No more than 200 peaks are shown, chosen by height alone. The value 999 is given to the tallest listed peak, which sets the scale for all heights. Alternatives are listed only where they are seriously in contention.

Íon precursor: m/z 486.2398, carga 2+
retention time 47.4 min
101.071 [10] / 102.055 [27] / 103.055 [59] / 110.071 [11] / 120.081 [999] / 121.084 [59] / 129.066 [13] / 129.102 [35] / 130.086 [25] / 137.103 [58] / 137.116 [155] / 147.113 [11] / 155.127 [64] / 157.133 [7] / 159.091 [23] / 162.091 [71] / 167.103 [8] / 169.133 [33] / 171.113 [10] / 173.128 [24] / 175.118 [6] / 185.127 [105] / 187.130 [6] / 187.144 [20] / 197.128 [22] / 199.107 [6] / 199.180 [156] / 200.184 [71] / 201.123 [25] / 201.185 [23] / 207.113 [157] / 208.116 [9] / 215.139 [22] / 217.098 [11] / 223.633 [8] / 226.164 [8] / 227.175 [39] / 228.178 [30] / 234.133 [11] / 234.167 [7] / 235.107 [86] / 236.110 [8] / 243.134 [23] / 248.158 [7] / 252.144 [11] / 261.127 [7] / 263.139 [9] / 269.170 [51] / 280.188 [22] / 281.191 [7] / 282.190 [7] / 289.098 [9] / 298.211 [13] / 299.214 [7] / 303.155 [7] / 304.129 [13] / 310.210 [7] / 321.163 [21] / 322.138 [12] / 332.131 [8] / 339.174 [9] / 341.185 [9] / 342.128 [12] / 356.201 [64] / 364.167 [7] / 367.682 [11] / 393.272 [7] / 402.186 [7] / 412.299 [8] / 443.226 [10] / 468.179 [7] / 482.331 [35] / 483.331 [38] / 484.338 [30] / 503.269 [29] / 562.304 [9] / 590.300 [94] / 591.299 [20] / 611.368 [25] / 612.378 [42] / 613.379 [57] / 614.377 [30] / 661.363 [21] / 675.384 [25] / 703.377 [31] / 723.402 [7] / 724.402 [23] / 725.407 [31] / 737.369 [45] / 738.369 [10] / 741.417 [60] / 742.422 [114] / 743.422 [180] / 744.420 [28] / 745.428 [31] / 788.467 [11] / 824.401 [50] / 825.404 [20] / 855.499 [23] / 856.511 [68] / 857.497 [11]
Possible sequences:
#1 FSFSFSNK[Label:13C(6)15N(2)] - 99%
Mods: a heavy SILAC label on K8 | Chemical formula: C40[13C]6H62N8[15N]2O13 | Theoretical neutral mass: 970.4640 Da | Share of listed intensity explained: 49% | Cleavages seen: 7 of 7 | Taxon: Homo sapiens | Order not fixed by the main ion series: none
Assignments:
| m/z | ion |
|---|---|
| 155.127 | y1 |
| 269.170 | y2 |
| 356.201 | y3 |
| 503.269 | y4 |
| 590.300 | y5 |
| 737.369 | y6 |
| 824.401 | y7 |
| 235.107 | b2 |
| 137.116 | y1-H2O |
| 252.144 | y2-NH3 |
| 339.174 | y3-NH3 |
| 243.134 | y4-H2O²⁺ |
| 217.098 | b2-H2O |
| 364.167 | b3-H2O |
| 207.113 | a2 |
| 304.129 | int SFS-H2O |
| 322.138 | int SFS |
| 120.081 | F immonium |
| 121.084 | F immonium M+1 |
| 208.116 | a2 M+1 |
| 236.110 | b2 M+1 |
| 591.299 | y5 M+1 |
| 738.369 | y6 M+1 |
| 825.404 | y7 M+1 |

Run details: Species of origin: Homo sapiens. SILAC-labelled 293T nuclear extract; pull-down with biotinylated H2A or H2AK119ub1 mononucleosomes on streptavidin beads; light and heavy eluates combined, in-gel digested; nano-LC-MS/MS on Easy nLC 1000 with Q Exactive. The proteins underwent trypsin digestion. Spectra were recorded on Q Exactive using HCD fragmentation.